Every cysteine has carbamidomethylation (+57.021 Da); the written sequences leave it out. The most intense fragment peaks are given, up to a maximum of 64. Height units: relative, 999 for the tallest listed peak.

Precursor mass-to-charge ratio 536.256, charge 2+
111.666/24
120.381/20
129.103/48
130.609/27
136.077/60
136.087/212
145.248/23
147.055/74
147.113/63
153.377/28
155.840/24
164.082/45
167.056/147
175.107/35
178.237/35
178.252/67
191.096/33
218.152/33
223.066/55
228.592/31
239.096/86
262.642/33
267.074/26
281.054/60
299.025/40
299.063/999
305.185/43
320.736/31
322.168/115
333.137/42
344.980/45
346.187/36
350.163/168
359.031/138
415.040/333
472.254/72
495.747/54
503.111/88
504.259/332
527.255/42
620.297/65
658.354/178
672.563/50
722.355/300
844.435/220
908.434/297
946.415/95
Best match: [+26.0157]-HWGGGVM[+15.9949]SAK (favoured)
Assigned peaks: parent-CH4SO²⁺ = 504.26 | y8 = 722.36 | y9 = 908.43 | y9-CH4SO = 844.44 | a1 = 136.09 | y8-CH4SO = 658.35 | b2 = 350.16 | a2 = 322.17 | b6 = 620.30 | y1 = 147.11 | y1-H2O = 129.10 | b1 = 164.08 | y3 = 305.19 | parent-H2O²⁺ = 527.26 | y2 = 218.15

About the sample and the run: Sample source (organism): Caenorhabditis elegans. The sample: material: whole body; genotype: wild type; treatment: Pseudomonas lurida MYb11; time: 12 h post L4 (young adult); medium: peptone-free medium plates. The peptides result from digestion with trypsin. Acquired on Orbitrap Fusion Lumos with HCD.